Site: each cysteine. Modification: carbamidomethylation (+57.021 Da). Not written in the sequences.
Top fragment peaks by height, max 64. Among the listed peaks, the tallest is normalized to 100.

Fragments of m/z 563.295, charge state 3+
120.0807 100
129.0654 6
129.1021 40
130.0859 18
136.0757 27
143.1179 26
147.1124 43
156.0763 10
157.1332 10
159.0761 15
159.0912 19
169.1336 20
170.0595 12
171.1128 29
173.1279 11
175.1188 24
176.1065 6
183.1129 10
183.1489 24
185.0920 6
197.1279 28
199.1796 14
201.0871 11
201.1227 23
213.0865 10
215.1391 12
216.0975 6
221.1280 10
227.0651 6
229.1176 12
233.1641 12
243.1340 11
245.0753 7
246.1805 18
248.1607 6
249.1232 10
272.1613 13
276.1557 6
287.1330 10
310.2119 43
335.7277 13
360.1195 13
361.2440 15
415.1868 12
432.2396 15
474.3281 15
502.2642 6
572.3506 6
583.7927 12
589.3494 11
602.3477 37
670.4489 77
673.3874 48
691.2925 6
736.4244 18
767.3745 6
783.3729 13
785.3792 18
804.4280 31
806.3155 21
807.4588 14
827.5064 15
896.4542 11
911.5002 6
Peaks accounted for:
129.1021 → y1-H2O
130.0859 → y1-NH3
147.1124 → y1
216.0975 → b3
276.1557 → y2
287.1330 → b4
415.1868 → b5
432.2396 → y4
602.3477 → y6
673.3874 → y7
767.3745 → b9-H2O
785.3792 → b9
804.4280 → y8
Ranking:
* SGAAQGLAEVMAGLGVEK (99%)
Formula: C71H122N20O25S
Theoretical neutral mass: 1686.8611 Da
Share of listed intensity explained: 25%
Source protein: Stalled ribosome sensor GCN1 (Gcn1, E9PVA8)
Residues: 1714-1731
Protein's organism: Mus musculus
Neutral mass: 1686.863 Da
Probable co-eluting peptide: VAEDEFDPIPVLITK (3+, m/z 562.64): b2 171.1128, y2 248.1607, y3 361.2440, y4 474.3281, y6 670.4489, b6 691.2925, b7 806.3155

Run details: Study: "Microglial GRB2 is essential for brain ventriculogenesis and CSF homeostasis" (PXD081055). The material is from Mus musculus. The study asks how loss of the adaptor protein GRB2 in microglia affects brain development and cerebrospinal fluid homeostasis. Whole brains from control (Grb2 fl/fl) mice and hydrocephalic mice with microglia-specific Grb2 deletion (Cx3cr1-Cre Grb2 fl/fl) were compared by label-free proteomics. Sample conditions: material: whole brain; genotype: wild type (Grb2 fl/fl control). Digestion of the proteins employed trypsin. Acquisition: HCD on Q Exactive Plus.